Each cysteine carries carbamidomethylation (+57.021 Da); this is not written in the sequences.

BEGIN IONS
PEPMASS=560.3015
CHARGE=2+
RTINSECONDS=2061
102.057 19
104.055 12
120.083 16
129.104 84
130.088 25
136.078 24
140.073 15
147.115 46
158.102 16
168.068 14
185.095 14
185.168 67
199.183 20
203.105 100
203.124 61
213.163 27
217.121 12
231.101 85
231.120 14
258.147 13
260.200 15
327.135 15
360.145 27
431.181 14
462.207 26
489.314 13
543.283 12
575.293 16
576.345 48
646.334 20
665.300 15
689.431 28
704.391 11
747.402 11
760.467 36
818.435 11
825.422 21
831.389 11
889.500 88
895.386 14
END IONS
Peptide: TEEAISTLQK
Match probability: 0.90
Modified residues: none; Monoisotopic mass: 1118.5819 Da; Error: +5.8 ppm; Explained intensity: 55%; Bond coverage: 6 of 9; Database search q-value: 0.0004; Protein's organism: Carnobacterium maltaromaticum; Neutral mass: 1118.588 Da; Stretches of unproven order: T1-E2, T7-Q9
Explained peaks:
203.105 a2
889.500 y8
231.101 b2
129.104 y1-H2O
576.345 y5
147.115 y1
760.467 y7
689.431 y6
360.145 b3
130.088 y1-NH3
102.057 imm(E)
431.181 b4
489.314 y4
258.147 y2-NH3

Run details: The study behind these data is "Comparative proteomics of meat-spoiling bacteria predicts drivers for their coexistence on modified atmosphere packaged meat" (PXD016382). Conditions of this sample: material: bacterial cells; medium: meat simulation medium; time: exponential growth phase. The sample was digested using trypsin. These are HCD spectra acquired on Q Exactive HF-X.